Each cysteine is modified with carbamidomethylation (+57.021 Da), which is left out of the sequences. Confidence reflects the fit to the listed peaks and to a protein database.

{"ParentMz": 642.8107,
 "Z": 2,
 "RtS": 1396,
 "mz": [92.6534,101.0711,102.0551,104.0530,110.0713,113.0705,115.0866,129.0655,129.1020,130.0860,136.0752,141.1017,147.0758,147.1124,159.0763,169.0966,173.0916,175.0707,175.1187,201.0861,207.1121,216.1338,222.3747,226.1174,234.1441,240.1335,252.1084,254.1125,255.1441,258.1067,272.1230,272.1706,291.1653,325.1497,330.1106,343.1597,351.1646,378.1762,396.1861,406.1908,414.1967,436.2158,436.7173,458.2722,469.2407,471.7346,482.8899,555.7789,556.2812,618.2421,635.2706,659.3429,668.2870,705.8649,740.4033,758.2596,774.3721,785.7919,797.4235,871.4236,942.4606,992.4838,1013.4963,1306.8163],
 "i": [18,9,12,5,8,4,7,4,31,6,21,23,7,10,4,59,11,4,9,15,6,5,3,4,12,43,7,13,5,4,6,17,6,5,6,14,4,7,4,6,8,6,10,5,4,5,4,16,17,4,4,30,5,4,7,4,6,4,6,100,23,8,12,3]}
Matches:
  SSPAAPDSNSVPR, probability 99%
Modified residues: none | Chemical formula: C52H85N17O21 | Calculated monoisotopic mass: 1283.6106 Da | Protein match: PDZ and LIM domain 5b (PDLIM5, A0A671XU18) | Position in protein: 179-191 | Precursor neutral mass: 1283.607 Da
Annotation:
int PA-CO	141.1017
a2	147.0758
int PA	169.0966
b2	175.0707
y1	175.1187
int PAA	240.1335
b3-H2O	254.1125
y2-NH3	255.1441
b3	272.1230
y2	272.1706
b4-H2O	325.1497
b4	343.1597
b5-H2O	396.1861
b5	414.1967
y8^2+	436.2158
y4	458.2722
y9^2+	471.7346
y11^2+	555.7789
y11^2+ isotope	556.2812
y6	659.3429
y7	774.3721
y8	871.4236
y9	942.4606
y10	1013.4963

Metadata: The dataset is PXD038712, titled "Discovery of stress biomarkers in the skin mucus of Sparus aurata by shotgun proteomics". The sample originates from Sparus aurata. Conditions of this sample: material: skin mucus; treatment: hypoxia. Cleaved with trypsin. The mass spectrometer used for acquisition was Q Exactive.